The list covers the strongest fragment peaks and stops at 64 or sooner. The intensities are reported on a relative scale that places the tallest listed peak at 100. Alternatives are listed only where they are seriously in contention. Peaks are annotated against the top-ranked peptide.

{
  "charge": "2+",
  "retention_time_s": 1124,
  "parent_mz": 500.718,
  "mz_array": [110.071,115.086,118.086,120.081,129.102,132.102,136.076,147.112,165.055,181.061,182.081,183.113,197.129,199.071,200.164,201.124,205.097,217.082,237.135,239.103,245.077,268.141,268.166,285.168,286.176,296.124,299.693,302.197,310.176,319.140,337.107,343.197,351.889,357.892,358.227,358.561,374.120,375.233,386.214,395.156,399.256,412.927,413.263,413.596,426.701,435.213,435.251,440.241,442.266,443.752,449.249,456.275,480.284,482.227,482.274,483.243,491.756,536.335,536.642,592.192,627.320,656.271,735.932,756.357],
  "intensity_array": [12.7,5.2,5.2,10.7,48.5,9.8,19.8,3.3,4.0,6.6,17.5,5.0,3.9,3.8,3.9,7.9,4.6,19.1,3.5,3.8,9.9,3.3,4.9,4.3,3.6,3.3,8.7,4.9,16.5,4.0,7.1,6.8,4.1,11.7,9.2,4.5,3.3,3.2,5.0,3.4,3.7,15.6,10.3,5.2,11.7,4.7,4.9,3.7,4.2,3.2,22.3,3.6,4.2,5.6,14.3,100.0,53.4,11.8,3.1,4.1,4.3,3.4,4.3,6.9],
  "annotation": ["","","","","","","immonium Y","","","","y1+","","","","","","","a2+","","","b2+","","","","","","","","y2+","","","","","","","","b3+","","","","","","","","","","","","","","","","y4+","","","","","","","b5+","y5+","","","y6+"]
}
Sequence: DEEM(ox)AVKY (0.99)
Mods: oxidation on M4
Molecular formula: C42H65N9O17S
Bond coverage: 6 of 7
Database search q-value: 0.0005
Protein's organism: Homo sapiens

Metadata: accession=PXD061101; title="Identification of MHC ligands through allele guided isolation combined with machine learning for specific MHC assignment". In terms of species, the sample is from Homo sapiens. Sample details: strain: LP-1; material: cell line MHC class I immunopeptides; extract: 35% acetonitrile C18 elution. Digestion protocol: none (no protease). Measured on Q Exactive (HCD).